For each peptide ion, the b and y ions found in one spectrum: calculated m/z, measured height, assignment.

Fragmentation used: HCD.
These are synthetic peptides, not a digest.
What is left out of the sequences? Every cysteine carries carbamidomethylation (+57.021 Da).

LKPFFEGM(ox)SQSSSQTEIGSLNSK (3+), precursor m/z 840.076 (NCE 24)
147.113 4 y1
234.145 9 y2
242.186 47 b2
348.188 15 y3
359.708 1 y7++
461.272 10 y4
474.753 4 y9++
483.741 1 b8++
486.307 2 b4
538.783 4 y10++
548.304 18 y5
582.299 5 y11++
591.287 7 b10++
605.325 100 y6
633.376 2 b5
634.803 10 b11++
669.331 7 y13++
678.319 5 b12++
718.409 59 y7
721.835 9 b13++
733.360 3 y14++
762.419 5 b6
776.876 13 y15++
785.864 13 b14++
836.388 14 b15++
847.452 45 y8
878.905 5 y17++
900.909 26 b16++
948.500 62 y9
957.451 12 b17++
966.475 6 b8
985.962 3 b18++
1016.960 3 y19++
1029.478 4 b19++
1053.507 5 b9
1076.558 16 y10
1139.021 43 y21++
1143.041 2 b21++
1163.590 23 y11
1181.566 9 b10
1250.622 16 y12
1268.598 6 b11
1337.654 18 y13
1355.630 7 b12
1442.662 6 b13
1570.721 3 b14
1756.802 1 y17

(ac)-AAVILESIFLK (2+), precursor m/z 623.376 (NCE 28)
147.113 9 y1
185.092 28 b2
260.197 7 y2
284.160 100 b3
397.245 50 b4
407.265 16 y3
481.800 4 y8++
510.329 15 b5
520.349 8 y4
531.334 3 y9++
607.381 18 y5
639.371 5 b6
726.403 2 b7
736.424 42 y6
849.508 81 y7
962.592 85 y8
986.556 1 b9
1061.661 5 y9
1132.698 1 y10

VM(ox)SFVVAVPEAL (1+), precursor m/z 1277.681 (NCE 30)
247.111 34 b2
332.182 3 y3
334.143 19 b3
429.234 63 y4
481.212 73 b4
528.303 17 y5
580.280 81 b5
679.348 40 b6
750.385 100 b7
849.454 21 b8

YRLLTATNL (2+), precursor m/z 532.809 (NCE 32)
132.102 33 y1
246.145 38 y2
320.172 16 b2
324.197 5 b5++
347.193 8 y3
359.716 5 b6++
410.240 6 b7++
433.256 15 b3
467.261 1 b8++
546.340 49 b4
647.388 65 b5
718.425 100 b6
819.472 66 b7
933.515 63 b8

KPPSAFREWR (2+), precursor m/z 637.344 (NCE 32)
175.119 21 y1
226.155 8 b2
361.198 57 y2
490.241 3 y3
524.770 18 y8++
573.296 100 y9++
628.345 37 b6
784.446 3 b7
864.448 2 y6
913.489 24 b8
951.480 4 y7
1048.532 25 y8
1099.568 4 b9
1145.585 4 y9

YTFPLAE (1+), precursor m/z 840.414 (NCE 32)
148.060 4 y1
219.098 16 y2
265.118 6 b2
332.182 8 y3
412.187 3 b3
429.234 100 y4
509.239 7 b4
576.303 20 y5
622.324 1 b5
693.361 2 b6

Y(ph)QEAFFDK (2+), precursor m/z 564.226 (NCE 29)
147.113 21 y1
262.140 30 y2
372.096 47 b2
409.208 48 y3
442.711 3 y7++
501.138 16 b3
556.277 46 y4
572.175 3 b4
627.314 63 y5
756.356 100 y6
884.415 8 y7

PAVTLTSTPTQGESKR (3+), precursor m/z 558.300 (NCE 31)
169.097 63 b2
175.119 9 y1
268.166 28 b3
352.688 3 y6++
369.213 13 b4
390.246 9 y3
403.212 5 y7++
451.738 72 y8++
482.297 11 b5
502.262 14 y9++
545.778 10 y10++
576.310 41 y5
583.345 8 b6
596.302 34 y11++
652.844 21 y12++
670.377 3 b7
703.368 35 y13++
704.369 35 y6
752.902 25 y14++
771.425 4 b8
788.420 17 y15++
805.416 24 y7
902.469 100 y8
1003.517 10 y9
1090.549 16 y10
1191.596 12 y11
1304.680 1 y12

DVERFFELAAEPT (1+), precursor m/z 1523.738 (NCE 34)
215.103 10 b2
217.118 9 y2
344.145 13 b3
500.246 26 b4
647.315 9 b5
923.426 47 b7
1036.510 11 b8
1107.547 16 b9
1178.584 23 b10
1180.600 34 y10
1307.627 100 b11
1404.679 7 b12
1408.711 69 y12